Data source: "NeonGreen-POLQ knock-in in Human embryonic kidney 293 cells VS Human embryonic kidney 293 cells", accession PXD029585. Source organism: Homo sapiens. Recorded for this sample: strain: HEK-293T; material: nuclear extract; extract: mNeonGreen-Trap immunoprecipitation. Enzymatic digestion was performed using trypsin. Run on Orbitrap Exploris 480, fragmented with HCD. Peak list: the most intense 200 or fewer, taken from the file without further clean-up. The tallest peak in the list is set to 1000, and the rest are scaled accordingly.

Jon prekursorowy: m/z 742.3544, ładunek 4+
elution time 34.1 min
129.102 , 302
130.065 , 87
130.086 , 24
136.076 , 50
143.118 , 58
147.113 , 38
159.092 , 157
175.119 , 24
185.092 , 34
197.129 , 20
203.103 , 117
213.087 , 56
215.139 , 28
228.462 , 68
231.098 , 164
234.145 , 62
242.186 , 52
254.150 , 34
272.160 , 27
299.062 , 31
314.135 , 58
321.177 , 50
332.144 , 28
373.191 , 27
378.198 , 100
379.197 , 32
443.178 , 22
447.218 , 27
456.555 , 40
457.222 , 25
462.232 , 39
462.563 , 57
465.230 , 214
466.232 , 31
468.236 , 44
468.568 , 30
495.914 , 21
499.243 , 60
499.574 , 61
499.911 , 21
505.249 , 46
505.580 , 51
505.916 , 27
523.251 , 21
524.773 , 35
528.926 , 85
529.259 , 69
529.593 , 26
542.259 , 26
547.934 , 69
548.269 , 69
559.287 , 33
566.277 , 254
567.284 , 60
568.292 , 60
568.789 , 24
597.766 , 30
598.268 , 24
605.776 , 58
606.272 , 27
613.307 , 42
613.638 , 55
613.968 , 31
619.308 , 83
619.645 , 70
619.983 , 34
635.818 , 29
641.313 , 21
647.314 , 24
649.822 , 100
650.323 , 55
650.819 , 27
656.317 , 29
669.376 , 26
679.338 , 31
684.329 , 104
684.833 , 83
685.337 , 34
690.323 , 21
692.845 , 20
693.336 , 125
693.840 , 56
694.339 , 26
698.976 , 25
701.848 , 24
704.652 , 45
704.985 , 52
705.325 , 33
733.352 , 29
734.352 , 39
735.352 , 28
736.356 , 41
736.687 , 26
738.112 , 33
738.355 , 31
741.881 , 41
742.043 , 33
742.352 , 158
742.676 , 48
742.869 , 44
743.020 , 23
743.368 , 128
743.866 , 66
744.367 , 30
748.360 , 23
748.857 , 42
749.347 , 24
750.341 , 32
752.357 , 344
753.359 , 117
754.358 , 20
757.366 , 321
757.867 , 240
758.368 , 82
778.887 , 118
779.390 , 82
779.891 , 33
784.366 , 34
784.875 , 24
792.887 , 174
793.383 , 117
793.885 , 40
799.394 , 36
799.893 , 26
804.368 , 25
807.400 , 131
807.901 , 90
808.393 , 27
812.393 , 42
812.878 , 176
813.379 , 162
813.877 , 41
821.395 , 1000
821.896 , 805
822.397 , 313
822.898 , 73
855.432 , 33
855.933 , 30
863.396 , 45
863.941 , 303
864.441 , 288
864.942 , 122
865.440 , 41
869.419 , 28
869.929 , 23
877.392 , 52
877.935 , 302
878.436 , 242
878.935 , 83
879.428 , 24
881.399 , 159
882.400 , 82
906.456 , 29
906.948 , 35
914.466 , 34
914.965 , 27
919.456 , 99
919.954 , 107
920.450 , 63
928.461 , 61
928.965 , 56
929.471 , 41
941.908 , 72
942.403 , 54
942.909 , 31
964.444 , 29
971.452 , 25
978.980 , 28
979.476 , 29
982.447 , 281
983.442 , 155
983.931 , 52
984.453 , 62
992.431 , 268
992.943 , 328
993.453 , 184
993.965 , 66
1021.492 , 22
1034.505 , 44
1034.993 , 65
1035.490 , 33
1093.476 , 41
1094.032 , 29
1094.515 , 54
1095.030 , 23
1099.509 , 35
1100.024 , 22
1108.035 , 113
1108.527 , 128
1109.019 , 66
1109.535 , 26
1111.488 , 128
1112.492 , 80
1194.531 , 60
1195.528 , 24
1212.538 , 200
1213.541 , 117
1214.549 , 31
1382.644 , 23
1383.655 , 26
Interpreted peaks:
y1 +K: 147.113
y2 +S: 234.145
y3 +S: 321.177
y4 +G: 378.198
y5 +S: 465.230
y6 +T: 566.277
y7 +W: 752.357
y8 +E: 881.399
y9 +T: 982.447
y10 +E: 1111.488
y11 +T: 1212.538
y13 +GI: 1382.644
b5: 669.376
b8(2+) +HNQ: 524.773
b10(2+) +SY: 649.822
b11(2+) +S: 693.336
b11(3+): 462.563
b12(2+) +Q: 757.366
b12(3+): 505.249
b13(2+) +A: 792.887
b13(3+): 528.926
b14(2+) +G: 821.395
b14(3+): 547.934
b15(2+) +I: 877.935
b16(2+) +T: 928.461
b16(3+): 619.308
b19(2+) +ETE: 1108.035
y1-H2O: 129.102
y1-NH3: 130.086
y5-H2O: 447.218
y7-H2O: 734.352
y8-H2O: 863.396
y9-H2O: 964.444
y10-H2O: 1093.476
y11-H2O: 1194.531
y11-H2O(2+): 597.766
b9-H2O(2+): 559.287
b10-NH3(2+): 641.313
b11-H2O(2+): 684.329
b12-H2O(2+): 748.360
b12-NH3(2+): 748.857
b13-NH3(2+): 784.366
b14-H2O(2+): 812.393
b14-NH3(2+): 812.878
b15-NH3(2+): 869.419
b16-H2O(2+): 919.456
b18-H2O(2+): 1034.505
b18-NH3(2+): 1034.993
b19-NH3(2+): 1099.509
prec(4+): 742.352
internal IT-H2O: 197.129
internal TE-CO: 203.103
internal TE-H2O: 213.087
internal IT: 215.139
internal TE: 231.098
internal GIT-H2O: 254.150
internal GIT: 272.160
internal TET-H2O: 314.135
internal TET: 332.144
immonium Y: 136.076
immonium W: 159.092
y4 M+1: 379.197
y5 M+1: 466.232
b12(3+) M+1: 505.580
b12(3+) M+2: 505.916
b13(3+) M+1: 529.259
b13(3+) M+2: 529.593
b14(3+) M+1: 548.269
y6 M+1: 567.284
y11-H2O(2+) M+1: 598.268
b16(3+) M+1: 619.645
b16(3+) M+2: 619.983
b10(2+) M+1: 650.323
b10(2+) M+2: 650.819
b11-H2O(2+) M+1: 684.833
b11-H2O(2+) M+2: 685.337
b11(2+) M+1: 693.840
b11(2+) M+2: 694.339
y7-H2O M+1: 735.352
y7 M+1: 753.359
y7 M+2: 754.358
b12(2+) M+1: 757.867
b12(2+) M+2: 758.368
b13(2+) M+1: 793.383
b13(2+) M+2: 793.885
b14-NH3(2+) M+1: 813.379
b14-NH3(2+) M+2: 813.877
b14(2+) M+1: 821.896
b14(2+) M+2: 822.397
b14(2+) M+3: 822.898
b15-NH3(2+) M+1: 869.929
b15(2+) M+1: 878.436
b15(2+) M+2: 878.935
y8 M+1: 882.400
b16-H2O(2+) M+1: 919.954
b16-H2O(2+) M+2: 920.450
b16(2+) M+1: 928.965
b16(2+) M+2: 929.471
y9 M+1: 983.442
y9 M+2: 984.453
b18-NH3(2+) M+1: 1035.490
b19(2+) M+1: 1108.527
y10 M+1: 1112.492
y11-H2O M+1: 1195.528
y11 M+1: 1213.541
y11 M+2: 1214.549
y13 M+1: 1383.655
Match: QRRVEHNQSYSQAGITETEWTSGSSK [highly likely]; alternatively RQRVEHNQSYSQAGITETEWTSGSSK [less likely]
The order of two neighbouring residues is in doubt.
Chemical formula: C123H192N40O46
Monoisotopic mass: 2965.3914 Da
Share of listed intensity explained: 68%
Protein: Lamina-associated polypeptide 2, isoforms beta/gamma (TMPO, P42167)
Position in protein: 214-239
Organism: Homo sapiens
Observed mass: 2965.388 Da